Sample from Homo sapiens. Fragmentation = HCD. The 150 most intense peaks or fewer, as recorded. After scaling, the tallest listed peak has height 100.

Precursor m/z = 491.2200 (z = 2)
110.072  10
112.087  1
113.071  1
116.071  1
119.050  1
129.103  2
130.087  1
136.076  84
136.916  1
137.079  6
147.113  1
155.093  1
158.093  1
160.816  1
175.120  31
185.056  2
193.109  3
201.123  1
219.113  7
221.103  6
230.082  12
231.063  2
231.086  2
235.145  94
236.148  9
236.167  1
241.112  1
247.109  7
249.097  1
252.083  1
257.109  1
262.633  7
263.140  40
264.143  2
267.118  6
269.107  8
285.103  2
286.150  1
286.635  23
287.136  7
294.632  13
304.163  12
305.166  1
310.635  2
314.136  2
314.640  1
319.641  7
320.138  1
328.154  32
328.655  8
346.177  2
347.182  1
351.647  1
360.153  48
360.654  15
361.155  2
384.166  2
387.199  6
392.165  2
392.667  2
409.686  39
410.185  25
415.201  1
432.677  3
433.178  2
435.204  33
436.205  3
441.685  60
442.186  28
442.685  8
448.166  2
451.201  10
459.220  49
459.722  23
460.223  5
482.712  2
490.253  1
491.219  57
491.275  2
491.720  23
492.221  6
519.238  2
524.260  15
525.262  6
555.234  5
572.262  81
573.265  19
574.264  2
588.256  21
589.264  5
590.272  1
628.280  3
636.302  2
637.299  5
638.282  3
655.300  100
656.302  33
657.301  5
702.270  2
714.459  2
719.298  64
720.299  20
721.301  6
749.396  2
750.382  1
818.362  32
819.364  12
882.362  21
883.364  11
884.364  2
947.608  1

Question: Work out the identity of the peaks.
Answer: 175.12 is y1 +R; 304.16 is y2 +E; 435.20 is y3 +M; 572.26 is y4 +H; 286.64 is y4 2+; 719.30 is y5 +M(ox); 360.15 is y5 2+; 882.36 is y6 +Y; 441.69 is y6 2+; 263.14 is b2 +VY; 158.09 is y1-NH3; 286.15 is y2-H2O; 555.23 is y4-NH3; 655.30 is y5-CH4SO; 702.27 is y5-NH3; 328.15 is y5-CH4SO 2+; 818.36 is y6-CH4SO; 409.69 is y6-CH4SO 2+; 432.68 is y6-H2O 2+; 346.18 is b3-CH4SO; 392.17 is b3-H2O; 235.15 is a2; 459.22 is precursor-CH4SO 2+; 491.22 is precursor 2+; 241.11 is internal HM-CO; 257.11 is internal M(ox)H-CO; 269.11 is internal HM; 285.10 is internal M(ox)H; 448.17 is internal YM(ox)H; 110.07 is imm(H); 112.09 is imm(R-NH3); 136.08 is imm(Y); 137.08 is imm(Y) 13C; 236.15 is a2 13C; 264.14 is b2 13C; 287.14 is y4 2+ 13C; 305.17 is y2 13C; 328.66 is y5-CH4SO 2+ 13C; 360.65 is y5 2+ 13C; 361.16 is y5 2+ 13C2; 410.19 is y6-CH4SO 2+ 13C; 433.18 is y6-H2O 2+ 13C; 436.21 is y3 13C; 442.19 is y6 2+ 13C; 442.69 is y6 2+ 13C2; 459.72 is precursor-CH4SO 2+ 13C; 460.22 is precursor-CH4SO 2+ 13C2; 491.72 is precursor 2+ 13C; 492.22 is precursor 2+ 13C2; 573.27 is y4 13C; 574.26 is y4 13C2; 656.30 is y5-CH4SO 13C; 657.30 is y5-CH4SO 13C2; 720.30 is y5 13C; 721.30 is y5 13C2; 819.36 is y6-CH4SO 13C; 883.36 is y6 13C; 884.36 is y6 13C2

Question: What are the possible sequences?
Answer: VYM(ox)HMER, 95%

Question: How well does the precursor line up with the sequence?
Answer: That is an error of +4.7 ppm, since the calculated m/z is 491.2177.

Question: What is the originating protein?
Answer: Regulator of G-protein signaling 13 (RGS13, O14921), residues 128 to 134.

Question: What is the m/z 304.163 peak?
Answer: The identity of the m/z 304.163 peak is y2: the last 2 residues (ER), charge 1+.

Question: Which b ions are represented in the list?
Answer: b2.